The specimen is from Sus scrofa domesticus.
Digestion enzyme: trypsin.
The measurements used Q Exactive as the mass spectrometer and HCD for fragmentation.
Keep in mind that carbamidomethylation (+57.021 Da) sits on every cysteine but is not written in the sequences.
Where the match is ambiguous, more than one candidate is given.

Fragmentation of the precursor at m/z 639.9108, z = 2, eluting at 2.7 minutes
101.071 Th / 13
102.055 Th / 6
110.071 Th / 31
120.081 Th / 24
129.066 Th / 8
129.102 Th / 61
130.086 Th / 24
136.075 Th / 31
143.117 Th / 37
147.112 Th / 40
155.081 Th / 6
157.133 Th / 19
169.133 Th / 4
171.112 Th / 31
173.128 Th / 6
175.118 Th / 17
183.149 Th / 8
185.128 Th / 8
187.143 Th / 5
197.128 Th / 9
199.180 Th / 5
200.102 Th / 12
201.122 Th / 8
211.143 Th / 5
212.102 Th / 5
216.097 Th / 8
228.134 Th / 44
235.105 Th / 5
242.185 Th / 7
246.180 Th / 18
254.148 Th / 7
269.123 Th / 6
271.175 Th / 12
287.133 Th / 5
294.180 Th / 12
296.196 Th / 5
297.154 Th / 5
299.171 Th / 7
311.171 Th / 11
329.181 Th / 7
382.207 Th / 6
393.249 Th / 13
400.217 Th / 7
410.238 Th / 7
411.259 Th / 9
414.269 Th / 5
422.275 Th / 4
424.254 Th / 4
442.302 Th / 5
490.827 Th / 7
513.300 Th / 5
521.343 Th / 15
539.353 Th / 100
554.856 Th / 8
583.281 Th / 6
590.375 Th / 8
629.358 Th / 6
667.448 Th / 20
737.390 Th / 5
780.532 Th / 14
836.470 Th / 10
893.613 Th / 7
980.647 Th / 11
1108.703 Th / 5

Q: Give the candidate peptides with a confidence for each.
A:
#1 VAGASLLKPPVVK 0.99

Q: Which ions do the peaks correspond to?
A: 539.35 -> y5; 129.10 -> y1-H2O; 228.13 -> b3; 147.11 -> y1; 143.12 -> a2; 171.11 -> b2; 130.09 -> y1-NH3; 667.45 -> y6; 246.18 -> y2; 780.53 -> y7; 101.07 -> internal-AG-CO; 393.25 -> internal-PPVV; 294.18 -> internal-PPV; 271.18 -> a4; 200.10 -> internal-AGA; 980.65 -> y9; 197.13 -> internal-PV; 216.10 -> internal-GAS; 201.12 -> internal-SL; 590.38 -> y12^2; 554.86 -> y11^2; 129.07 -> internal-AG; 299.17 -> b4; 242.19 -> internal-LK; 490.83 -> y9^2; 329.18 -> internal-GASL; 893.61 -> y8; 173.13 -> internal-SL-CO; 1108.70 -> y11; 442.30 -> y4; 296.20 -> internal-PVV; 287.13 -> internal-AGAS; 169.13 -> internal-PV-CO; 422.28 -> internal-KPPV

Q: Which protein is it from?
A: Myosin-binding protein C, cardiac-type (A0A8D1JYK6), residues 250 to 262; number of other genes with the same peptide: 26.

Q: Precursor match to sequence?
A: The error is 0.0 ppm, given a calculated m/z of 639.9108.